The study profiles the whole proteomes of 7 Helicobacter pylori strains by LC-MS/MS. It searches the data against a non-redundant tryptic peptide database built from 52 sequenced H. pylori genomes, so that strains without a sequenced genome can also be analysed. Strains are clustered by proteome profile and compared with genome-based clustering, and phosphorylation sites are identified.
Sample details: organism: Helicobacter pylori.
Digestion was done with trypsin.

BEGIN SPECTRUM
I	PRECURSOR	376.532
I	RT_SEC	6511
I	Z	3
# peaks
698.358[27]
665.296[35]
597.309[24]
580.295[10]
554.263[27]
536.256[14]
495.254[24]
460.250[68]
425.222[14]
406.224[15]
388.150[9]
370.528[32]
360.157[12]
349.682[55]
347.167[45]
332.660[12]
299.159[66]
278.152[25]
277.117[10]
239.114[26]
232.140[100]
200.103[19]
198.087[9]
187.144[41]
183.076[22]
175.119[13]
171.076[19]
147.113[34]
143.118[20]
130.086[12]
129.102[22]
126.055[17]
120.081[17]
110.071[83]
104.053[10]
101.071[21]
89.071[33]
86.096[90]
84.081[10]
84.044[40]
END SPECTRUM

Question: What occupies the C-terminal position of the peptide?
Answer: It is arginine (R).

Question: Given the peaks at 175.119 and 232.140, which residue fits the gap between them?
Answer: The match is glycine (G): gap 57.021, residue mass 57.021.

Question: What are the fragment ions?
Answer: immonium Q-NH3 at 84.044, immonium L/I at 86.096, a1 at 101.071, immonium H at 110.071, y1 at 175.119, b2-H2O at 198.087, y2 at 232.140, TH internal at 239.114, y5^2 at 299.159, y3 at 347.167, y6^2 at 349.682, precursor-H2O^3 at 370.528, y7^2 at 406.224, y4 at 460.250, y5 at 597.309, y6 at 698.358

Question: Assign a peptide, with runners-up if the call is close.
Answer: QSTITHIDGR - secure

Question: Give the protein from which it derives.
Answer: Large ribosomal subunit protein uL18 (rplR, P56043, Helicobacter pylori), residues 53 to 62.

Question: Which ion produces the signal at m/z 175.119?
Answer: Assignment for m/z 175.119: y1, i.e. the last residue (R), charge 1+.

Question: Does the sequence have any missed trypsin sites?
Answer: Zero missed sites.

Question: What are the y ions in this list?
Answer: y1, y2, y3, y4, y5, y6 and y7.